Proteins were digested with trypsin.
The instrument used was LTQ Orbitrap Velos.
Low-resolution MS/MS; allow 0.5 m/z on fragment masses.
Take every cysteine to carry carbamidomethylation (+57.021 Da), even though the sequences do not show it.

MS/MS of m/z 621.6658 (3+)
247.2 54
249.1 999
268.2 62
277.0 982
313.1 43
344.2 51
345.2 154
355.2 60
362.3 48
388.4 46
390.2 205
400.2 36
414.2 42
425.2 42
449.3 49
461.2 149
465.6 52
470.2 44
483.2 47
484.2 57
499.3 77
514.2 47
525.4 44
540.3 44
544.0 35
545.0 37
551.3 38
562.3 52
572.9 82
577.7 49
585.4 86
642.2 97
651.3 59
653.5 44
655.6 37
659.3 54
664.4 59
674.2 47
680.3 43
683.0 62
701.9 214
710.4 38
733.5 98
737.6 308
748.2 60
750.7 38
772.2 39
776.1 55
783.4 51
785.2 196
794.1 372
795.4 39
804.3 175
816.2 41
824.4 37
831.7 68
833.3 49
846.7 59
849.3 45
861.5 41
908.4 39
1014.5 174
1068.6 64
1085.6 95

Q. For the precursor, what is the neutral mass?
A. It is 1861.976 Da, since (m/z − 1.00728) × 3 gives that value.

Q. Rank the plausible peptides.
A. YLIATSEAPIAAYHTNK
Probability correct: 0.99

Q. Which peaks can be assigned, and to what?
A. 249.1 a2, 277.0 b2, 344.2 y3-H2O, 345.2 y3-NH3, 390.2 b3, 461.2 b4, 562.3 b5, 651.3 y12^2+, 701.9 y13^2+, 733.5 y6, 737.6 y14^2+, 785.2 y15-H2O^2+, 794.1 y15^2+, 804.3 y7, 849.3 b8, 1014.5 y9, 1085.6 y10

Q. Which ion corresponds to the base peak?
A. At m/z 249.1: a2, corresponding to the first 2 residues (YL), charge 1+, minus CO.